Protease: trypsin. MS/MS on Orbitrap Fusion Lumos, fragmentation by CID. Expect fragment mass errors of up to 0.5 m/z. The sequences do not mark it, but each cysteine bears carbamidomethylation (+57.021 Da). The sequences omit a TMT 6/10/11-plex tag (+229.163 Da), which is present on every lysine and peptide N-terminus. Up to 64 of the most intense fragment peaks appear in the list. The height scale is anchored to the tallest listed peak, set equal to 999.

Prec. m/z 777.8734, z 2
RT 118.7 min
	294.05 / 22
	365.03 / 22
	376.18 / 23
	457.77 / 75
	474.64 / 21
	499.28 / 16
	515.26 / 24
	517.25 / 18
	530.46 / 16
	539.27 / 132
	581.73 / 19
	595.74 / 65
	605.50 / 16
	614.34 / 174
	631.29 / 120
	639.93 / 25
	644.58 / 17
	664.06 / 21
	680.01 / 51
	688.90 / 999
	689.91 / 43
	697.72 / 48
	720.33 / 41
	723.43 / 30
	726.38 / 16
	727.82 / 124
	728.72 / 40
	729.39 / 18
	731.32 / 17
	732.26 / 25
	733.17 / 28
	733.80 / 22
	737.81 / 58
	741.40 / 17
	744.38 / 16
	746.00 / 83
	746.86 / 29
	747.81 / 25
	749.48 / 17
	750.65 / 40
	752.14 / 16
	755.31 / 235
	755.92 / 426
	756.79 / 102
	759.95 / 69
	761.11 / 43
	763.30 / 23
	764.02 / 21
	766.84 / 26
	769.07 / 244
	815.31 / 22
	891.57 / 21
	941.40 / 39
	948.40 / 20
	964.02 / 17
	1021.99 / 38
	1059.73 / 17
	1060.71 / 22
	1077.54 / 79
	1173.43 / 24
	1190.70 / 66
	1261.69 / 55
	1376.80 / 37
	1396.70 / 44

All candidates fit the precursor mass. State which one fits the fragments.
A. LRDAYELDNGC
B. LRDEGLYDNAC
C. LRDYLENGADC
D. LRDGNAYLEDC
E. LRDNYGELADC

The answer is E. Compare the matched b and y ions: 5 for A, 8 for B, 11 for C, 8 for D and 18 for E.

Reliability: 0.99
Annotation: {"y2": 294.05, "y3": 365.03, "b7++": 539.27, "b3": 614.34, "b9++": 631.29, "b10++": 688.90, "p-H2O++": 769.07, "b5": 891.57, "y8": 941.40, "b6": 948.40, "b7": 1077.54, "b8": 1190.70, "b9": 1261.69, "b10": 1376.80}